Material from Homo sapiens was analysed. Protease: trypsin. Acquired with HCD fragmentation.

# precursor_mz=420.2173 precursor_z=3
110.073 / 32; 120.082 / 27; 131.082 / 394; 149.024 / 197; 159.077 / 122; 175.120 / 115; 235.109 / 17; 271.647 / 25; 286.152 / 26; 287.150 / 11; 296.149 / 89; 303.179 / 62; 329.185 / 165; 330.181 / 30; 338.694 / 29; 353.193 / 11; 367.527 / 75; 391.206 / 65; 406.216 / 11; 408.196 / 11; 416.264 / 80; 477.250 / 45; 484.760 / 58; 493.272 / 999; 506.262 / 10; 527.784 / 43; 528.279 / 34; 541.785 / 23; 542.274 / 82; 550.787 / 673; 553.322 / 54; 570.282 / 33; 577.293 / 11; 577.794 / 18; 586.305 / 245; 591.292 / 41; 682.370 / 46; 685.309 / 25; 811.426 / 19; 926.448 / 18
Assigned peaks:
175.12	y1
303.18	y2
416.26	y3
553.32	y4
682.37	y5
493.27	y7^2
329.19	y7^3
550.79	y8^2
367.53	y8^3
586.31	y9^2
391.21	y9^3
159.08	b2
286.15	y2-17
484.76	y7-17^2
541.79	y8-18^2
542.27	y8-17^2
577.79	y9-17^2
131.08	a2
570.28	internal FREH
110.07	Imm-H
120.08	Imm-F
Assignment: SAN(+0.98)FREHIQR
Assignment confidence: 99%
Next best: none found
Calculated monoisotopic mass: 1257.6214 Da
Mass error: +6.9 ppm
Explained intensity: 83%
Bonds covered: 8 of 9
Source protein: E3 ubiquitin-protein ligase RNF114 (RNF114, Q9Y508)
Position in protein: 188-197
Organism: Homo sapiens
Observed mass: 1257.630 Da
Order not shown by the fragments: F4-R5